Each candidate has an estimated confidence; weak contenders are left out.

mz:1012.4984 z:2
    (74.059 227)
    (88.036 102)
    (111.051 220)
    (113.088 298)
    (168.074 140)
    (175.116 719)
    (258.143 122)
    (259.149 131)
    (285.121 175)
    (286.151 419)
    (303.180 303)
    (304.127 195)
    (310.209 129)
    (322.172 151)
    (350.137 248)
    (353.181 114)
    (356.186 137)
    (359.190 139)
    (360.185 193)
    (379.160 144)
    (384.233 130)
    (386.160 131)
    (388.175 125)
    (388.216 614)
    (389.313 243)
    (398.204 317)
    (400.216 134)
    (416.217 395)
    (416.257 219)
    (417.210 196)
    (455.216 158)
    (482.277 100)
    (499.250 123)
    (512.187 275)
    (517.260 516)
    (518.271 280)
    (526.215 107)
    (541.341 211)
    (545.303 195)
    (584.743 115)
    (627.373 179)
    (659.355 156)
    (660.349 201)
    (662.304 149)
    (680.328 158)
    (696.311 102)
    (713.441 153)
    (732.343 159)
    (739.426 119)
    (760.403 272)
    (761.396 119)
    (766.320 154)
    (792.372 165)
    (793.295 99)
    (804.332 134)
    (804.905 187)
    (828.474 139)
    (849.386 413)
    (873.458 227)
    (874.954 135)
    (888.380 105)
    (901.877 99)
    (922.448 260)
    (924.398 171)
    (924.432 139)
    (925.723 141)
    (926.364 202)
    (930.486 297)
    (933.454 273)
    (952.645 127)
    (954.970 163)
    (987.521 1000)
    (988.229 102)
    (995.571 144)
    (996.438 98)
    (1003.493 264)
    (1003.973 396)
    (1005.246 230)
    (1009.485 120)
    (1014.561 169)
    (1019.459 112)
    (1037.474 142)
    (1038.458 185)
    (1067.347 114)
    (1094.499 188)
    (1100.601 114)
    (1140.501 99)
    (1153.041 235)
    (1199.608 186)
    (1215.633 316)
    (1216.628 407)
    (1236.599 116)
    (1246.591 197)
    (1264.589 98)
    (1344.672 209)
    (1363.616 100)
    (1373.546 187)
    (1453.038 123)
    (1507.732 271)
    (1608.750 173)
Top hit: TGSGITYEDIGGLTNEIQR
Certainty: 99%
Matched intensity: 50%
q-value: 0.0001
Organism: Haloferax mediterranei
Precursor neutral mass: 2022.982 Da
Order not shown by the fragments: T1-G2, S3-I5, G12-L13
Fragment annotation:
74.06 → a1
175.12 → y1
258.14 → int SGI
285.12 → b4-H2O
286.15 → y2-NH3
303.18 → y2
359.19 → int SGIT
388.22 → a5
398.20 → b5-H2O
416.22 → b5
416.26 → y3
499.25 → b6-H2O
517.26 → b6
545.30 → y4
659.36 → y5
662.30 → b7-H2O
680.33 → b7
760.40 → y6
804.91 → y14 2+
924.40 → b9
930.49 → y8
933.45 → y17 2+
987.52 → y9
1003.49 → p-H2O 2+
1003.97 → p-NH3 2+
1009.49 → a10
1019.46 → b10-H2O
1037.47 → b10
1094.50 → b11
1100.60 → y10
1215.63 → y11
1216.63 → y11 13C
1246.59 → b13-H2O
1264.59 → b13
1344.67 → y12
1507.73 → y13
1608.75 → b16

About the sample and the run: The origin of the sample is Haloferax mediterranei ATCC 33500. Sample conditions: strain: R-4 (ATCC 33500); material: membrane fraction (detergent micelles); genotype: wild type; treatment: anaerobic with 50 mM nitrate (denitrifying); time: 6 days anaerobic incubation; medium: 20% salt water with 0.5% yeast extract; extract: Triton X-100 solubilised membrane proteins; method: reversed-phase peptide LC, positive ESI QTOF, Auto MS/MS. Digest: trypsin. Fragmentation used: CID.